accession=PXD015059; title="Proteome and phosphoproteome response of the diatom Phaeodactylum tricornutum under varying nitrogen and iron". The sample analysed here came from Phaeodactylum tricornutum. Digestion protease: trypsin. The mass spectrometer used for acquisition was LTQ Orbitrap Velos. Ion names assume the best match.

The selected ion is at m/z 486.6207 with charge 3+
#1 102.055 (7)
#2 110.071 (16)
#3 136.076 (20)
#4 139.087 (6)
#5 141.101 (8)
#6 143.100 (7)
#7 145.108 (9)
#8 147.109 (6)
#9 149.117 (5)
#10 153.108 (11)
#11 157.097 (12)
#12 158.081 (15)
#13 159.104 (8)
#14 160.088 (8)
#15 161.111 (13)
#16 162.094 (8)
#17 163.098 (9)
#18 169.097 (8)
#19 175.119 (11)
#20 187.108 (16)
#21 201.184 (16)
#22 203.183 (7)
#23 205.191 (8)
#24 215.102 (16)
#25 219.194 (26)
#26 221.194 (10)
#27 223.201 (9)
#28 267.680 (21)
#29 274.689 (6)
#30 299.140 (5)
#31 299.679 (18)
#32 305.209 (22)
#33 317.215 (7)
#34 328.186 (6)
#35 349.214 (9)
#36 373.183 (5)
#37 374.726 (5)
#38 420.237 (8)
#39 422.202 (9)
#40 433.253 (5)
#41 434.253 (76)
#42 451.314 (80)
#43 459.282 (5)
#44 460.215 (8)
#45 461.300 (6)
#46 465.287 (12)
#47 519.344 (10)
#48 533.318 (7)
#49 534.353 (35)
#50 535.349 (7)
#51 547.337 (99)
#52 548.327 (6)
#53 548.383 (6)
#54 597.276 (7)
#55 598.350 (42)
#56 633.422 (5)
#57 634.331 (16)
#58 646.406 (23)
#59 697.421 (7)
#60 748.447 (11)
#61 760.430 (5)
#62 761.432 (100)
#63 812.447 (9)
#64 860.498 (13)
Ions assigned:
y(1)+	451.314
y(2)+	598.350
y(2)++	299.679
y(3)+	697.421
y(3)++	349.214
y(4)+	812.447
b(1)+	434.253
b(2)+	547.337
b(3)+	646.406
b(4)+	761.432
b(5)+	860.498
y(2)-CH4SO+	534.353
y(2)-CH4SO++	267.680
y(3)-CH4SO+	633.422
y(3)-CH4SO++	317.215
y(4)-CH4SO+	748.447
a(2)+	519.344
precursor-CH4SO+++	465.287
int VD-CO	187.108
int VD	215.102
int LVD	328.186
imm. E	102.055
cleaved tag	305.209
ID: (+304.21)-ELVDVM(+15.99)K(+304.21)
ID confidence: 0.99
Modified residues: an iTRAQ 8-plex tag on the N-terminus, oxidation on M6 and an iTRAQ 8-plex tag on K7
Formula: C50[13C]14H112N14[15N]2O19S
Theoretical neutral mass: 1456.8421 Da
Precursor error: -1.2 ppm
Bonds covered: 6 of 6
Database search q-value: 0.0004
Source protein: Annexin (PTTT1_LOCUS43876, A0A8J9TVY7)
Residues: 72-78
Taxon: Phaeodactylum tricornutum
Precursor neutral mass: 1456.840 Da